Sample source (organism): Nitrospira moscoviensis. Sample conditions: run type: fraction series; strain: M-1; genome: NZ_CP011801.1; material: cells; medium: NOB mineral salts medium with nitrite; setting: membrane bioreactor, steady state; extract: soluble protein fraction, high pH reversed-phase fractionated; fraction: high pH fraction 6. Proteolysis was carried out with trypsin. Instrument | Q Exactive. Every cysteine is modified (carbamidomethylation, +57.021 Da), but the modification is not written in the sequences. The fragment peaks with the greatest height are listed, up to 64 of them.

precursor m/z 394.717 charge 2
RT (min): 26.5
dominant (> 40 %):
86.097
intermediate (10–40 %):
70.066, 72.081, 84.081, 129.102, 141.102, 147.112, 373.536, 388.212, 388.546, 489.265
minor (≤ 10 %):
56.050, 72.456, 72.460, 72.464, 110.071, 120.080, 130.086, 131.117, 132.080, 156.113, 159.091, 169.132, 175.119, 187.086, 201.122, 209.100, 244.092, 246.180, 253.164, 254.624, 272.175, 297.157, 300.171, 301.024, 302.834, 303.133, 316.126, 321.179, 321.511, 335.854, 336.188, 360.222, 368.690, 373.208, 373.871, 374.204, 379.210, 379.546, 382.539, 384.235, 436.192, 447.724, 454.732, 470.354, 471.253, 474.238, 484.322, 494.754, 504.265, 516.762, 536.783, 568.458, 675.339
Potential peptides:
1) LWEGGVK - confident, 99%
Theoretical neutral mass: 787.4228 Da
Matched intensity: 50%
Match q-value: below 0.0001
From protein: Uncharacterized protein (NITMOv2_3628, A0A0K2GGD6)
Residues: 357-363
Precursor neutral mass: 787.419 Da
Order not shown by the fragments: none
Fragment matches:
y1	147.112
y2	246.180
y4	360.222
y5	489.265
y6	675.339
b2	300.171
y1-18	129.102
y1-17	130.086
y5-18	471.253
a2	272.175
int. EGG	244.092
imm. V	72.081
imm. K-17	84.081
imm. L/I	86.097
imm. W	159.091